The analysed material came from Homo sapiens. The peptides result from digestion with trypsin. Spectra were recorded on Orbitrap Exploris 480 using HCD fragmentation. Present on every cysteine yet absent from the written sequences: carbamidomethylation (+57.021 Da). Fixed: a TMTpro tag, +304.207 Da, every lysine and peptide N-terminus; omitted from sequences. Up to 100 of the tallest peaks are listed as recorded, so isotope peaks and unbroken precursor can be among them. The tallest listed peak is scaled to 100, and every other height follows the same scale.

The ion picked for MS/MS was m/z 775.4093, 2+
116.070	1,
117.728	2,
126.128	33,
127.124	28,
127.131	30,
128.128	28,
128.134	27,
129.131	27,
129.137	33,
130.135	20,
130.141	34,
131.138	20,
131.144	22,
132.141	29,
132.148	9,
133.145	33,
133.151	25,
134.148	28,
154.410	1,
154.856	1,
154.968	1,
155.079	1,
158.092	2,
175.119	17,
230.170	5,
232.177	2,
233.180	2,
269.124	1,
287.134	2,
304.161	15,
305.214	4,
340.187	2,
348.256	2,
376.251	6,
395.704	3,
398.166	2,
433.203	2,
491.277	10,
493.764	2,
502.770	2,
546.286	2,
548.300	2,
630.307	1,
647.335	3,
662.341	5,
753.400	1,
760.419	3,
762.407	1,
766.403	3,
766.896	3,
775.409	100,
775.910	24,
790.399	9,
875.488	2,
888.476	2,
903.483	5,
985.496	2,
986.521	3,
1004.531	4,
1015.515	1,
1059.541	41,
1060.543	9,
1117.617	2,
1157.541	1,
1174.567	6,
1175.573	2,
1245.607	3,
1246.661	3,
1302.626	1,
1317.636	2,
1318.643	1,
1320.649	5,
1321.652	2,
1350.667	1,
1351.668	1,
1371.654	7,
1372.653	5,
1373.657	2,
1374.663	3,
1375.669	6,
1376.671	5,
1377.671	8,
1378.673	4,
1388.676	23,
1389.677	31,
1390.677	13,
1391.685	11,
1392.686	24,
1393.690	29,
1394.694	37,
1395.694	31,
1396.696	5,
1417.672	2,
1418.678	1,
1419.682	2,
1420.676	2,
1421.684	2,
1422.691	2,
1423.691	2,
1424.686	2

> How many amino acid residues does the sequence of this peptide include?
It contains 11 residues.

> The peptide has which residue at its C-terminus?
It is arginine (R).

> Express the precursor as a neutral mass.
1548.804 Da = 2 × (m/z − 1.00728).

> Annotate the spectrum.
775.409 is prec++; 1059.541 is y9; 130.141 is reporter; 129.137 is reporter; 133.145 is reporter; 126.128 is reporter; 127.131 is reporter; 132.141 is reporter; 134.148 is reporter; 128.128 is reporter; 127.124 is reporter; 129.131 is reporter; 128.134 is reporter; 133.151 is reporter; 775.910 is prec++ isotope; 131.144 is reporter; 131.138 is reporter; 130.135 is reporter; 175.119 is y1; 304.161 is y2; 491.277 is b2; 132.148 is reporter; 790.399 is b5; 1060.543 is y9 isotope; 1174.567 is y10; 376.251 is b1; 903.483 is b6; 662.341 is b4; 305.214 is tag ion; 1004.531 is b7; 766.403 is prec-H2O++; 986.521 is b7-H2O; 1246.661 is b9; 760.419 is y6; 647.335 is y5; 546.286 is y4; 287.134 is y2-NH3; 985.496 is y8-NH3; 888.476 is y7; 348.256 is a1; 158.092 is y1-NH3; 1175.573 is y10 isotope; 548.300 is b3; 1117.617 is b8; 433.203 is y3; 875.488 is a6; 630.307 is y5-NH3; 762.407 is a5; 1157.541 is y10-NH3

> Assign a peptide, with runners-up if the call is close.
ADGNQLTLEER
Confidence: 99%

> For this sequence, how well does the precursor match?
The error is -1.8 ppm, given a calculated m/z of 775.4107.

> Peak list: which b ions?
b1, b2, b3, b4, b5, b6, b7, b8 and b9.

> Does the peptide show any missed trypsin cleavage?
The peptide contains none.